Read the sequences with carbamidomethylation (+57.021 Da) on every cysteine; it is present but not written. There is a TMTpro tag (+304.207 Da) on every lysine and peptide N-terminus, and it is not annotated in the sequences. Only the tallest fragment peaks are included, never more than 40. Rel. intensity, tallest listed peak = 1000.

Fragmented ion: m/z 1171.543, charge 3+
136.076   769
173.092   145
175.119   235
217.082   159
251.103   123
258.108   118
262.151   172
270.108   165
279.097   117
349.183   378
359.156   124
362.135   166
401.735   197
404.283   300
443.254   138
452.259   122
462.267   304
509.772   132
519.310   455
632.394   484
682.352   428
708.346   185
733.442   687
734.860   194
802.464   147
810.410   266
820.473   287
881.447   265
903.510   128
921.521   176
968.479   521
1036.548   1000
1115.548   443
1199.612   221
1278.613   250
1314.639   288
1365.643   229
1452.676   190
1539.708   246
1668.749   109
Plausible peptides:
  VDLTSTDYDTAADATESSSYFSAQGYLSSR, 99%
Modifications: only the fixed ones; Elemental formula: C144[13C]7H227N35[15N]2O59; Intensity explained: 88%; From protein: Obscurin (OBSCN, Q5VST9); Protein positions: 5216-5245; Species: Homo sapiens; Stretches of unproven order: T10-T15, G25-Y26
Peak assignments:
  136.076 immonium Y
  173.092 internal TA
  175.119 y1
  217.082 internal TD
  251.103 internal SY
  258.108 internal AAD
  262.151 y2
  279.097 internal DY
  349.183 y3
  359.156 internal DTAA
  404.283 b1
  462.267 y4
  519.310 b2
  632.394 b3
  682.352 y6
  733.442 b4
  802.464 b5-H2O
  810.410 y7
  820.473 b5
  881.447 y8
  903.510 b6-H2O
  921.521 b6
  968.479 y9
  1036.548 b7
  1115.548 y10
  1199.612 b8
  1278.613 y11
  1314.639 b9
  1365.643 y12
  1452.676 y13
  1539.708 y14
  1668.749 y15

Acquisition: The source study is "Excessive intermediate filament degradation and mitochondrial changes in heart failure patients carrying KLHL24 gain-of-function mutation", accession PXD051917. Biological source: Homo sapiens. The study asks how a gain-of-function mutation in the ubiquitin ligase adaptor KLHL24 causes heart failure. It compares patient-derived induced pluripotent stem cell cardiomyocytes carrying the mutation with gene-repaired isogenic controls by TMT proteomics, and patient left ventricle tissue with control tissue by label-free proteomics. The peptides come from proteins digested with trypsin. MS/MS on Orbitrap Exploris 480, fragmentation by HCD.